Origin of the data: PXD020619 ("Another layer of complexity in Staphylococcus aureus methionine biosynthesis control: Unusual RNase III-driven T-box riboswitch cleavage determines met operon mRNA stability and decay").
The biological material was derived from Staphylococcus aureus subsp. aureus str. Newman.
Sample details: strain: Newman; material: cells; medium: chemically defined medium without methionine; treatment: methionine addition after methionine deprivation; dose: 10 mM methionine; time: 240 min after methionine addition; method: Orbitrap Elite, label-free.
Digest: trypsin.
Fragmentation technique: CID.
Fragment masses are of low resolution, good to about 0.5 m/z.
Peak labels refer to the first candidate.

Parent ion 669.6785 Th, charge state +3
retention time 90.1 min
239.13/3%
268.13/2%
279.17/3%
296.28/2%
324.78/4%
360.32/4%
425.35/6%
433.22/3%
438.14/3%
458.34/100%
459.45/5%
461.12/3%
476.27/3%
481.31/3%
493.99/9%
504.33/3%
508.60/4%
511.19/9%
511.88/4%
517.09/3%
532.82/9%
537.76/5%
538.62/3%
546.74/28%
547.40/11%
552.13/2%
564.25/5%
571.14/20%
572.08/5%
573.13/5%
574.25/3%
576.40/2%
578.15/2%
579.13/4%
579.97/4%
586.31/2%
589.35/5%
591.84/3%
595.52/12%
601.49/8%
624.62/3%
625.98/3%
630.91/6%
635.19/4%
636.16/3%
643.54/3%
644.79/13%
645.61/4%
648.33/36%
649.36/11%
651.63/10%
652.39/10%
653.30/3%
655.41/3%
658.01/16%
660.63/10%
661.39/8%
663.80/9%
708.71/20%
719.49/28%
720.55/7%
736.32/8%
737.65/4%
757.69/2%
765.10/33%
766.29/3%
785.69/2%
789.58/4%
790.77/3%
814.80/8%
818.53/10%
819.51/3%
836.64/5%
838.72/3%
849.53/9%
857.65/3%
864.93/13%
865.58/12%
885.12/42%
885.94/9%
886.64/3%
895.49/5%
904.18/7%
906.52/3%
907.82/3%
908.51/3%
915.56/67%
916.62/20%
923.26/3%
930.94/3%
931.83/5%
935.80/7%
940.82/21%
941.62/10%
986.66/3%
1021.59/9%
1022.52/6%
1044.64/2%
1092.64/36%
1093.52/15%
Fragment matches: 648.33 (y5); 719.49 (y6 +A); 818.53 (y7 +V); 915.56 (y8 +P); 986.66 (y9 +A); 493.99 (y9^2); 589.35 (b5); 736.32 (b6 +F); 849.53 (b7 +L); 906.52 (b8 +G); 1021.59 (b9 +D); 511.19 (b9^2); 1092.64 (b10 +A); 546.74 (b10^2); 595.52 (b11^2 +P); 644.79 (b12^2 +V); 458.34 (b4 or y8^2); 663.80 (precursor-18^3); 649.36 (y5 isotope); 720.55 (y6 isotope); 819.51 (y7 isotope); 916.62 (y8 isotope); 1022.52 (b9 isotope); 1093.52 (b10 isotope)
Top hit: KAEEMFLGDAPVAPIYQK
Conf.: secure
Other possibilities: none found
Mods: none
Formula: C92H143N21O27S
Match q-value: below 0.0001
Species: Staphylococcus aureus
Order not shown by the fragments: K1-M5, P14-K18